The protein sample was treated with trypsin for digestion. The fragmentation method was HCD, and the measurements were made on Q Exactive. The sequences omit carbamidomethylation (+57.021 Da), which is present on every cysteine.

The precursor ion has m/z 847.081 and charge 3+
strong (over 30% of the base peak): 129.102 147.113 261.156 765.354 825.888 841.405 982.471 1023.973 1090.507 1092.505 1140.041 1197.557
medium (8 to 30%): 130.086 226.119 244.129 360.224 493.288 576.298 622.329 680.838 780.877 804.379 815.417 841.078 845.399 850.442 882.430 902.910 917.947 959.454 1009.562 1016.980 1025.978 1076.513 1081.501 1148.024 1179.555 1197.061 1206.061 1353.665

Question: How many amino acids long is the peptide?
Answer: 22 residues.

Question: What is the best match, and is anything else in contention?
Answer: KVQHELDEAEERADIAESQ[Deamidated]VNK (0.98)

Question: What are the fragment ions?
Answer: 147.113 -> y1, 261.156 -> y2, 360.224 -> y3, 576.298 -> y5, 680.838 -> y12 2+, 780.877 -> y14 2+, 845.399 -> y15 2+, 902.910 -> y16 2+, 959.454 -> y17 2+, 1023.973 -> y18 2+, 1092.505 -> y19 2+, 1206.061 -> y21 2+, 804.379 -> y21 3+, 493.288 -> b4, 622.329 -> b5, 850.442 -> b7, 1179.555 -> b10, 825.888 -> b14 2+, 882.430 -> b15 2+, 917.947 -> b16 2+, 982.471 -> b17 2+, 1025.978 -> b18 2+, 1090.507 -> b19 2+, 1140.041 -> b20 2+, 1197.061 -> b21 2+, 129.102 -> y1-H2O, 130.086 -> y1-NH3, 244.129 -> y2-NH3, 1148.024 -> y20-NH3 2+, 1197.557 -> y21-NH3 2+, 1016.980 -> b18-H2O 2+, 1081.501 -> b19-H2O 2+, 841.078 -> p-H2O 3+, 841.405 -> p-NH3 3+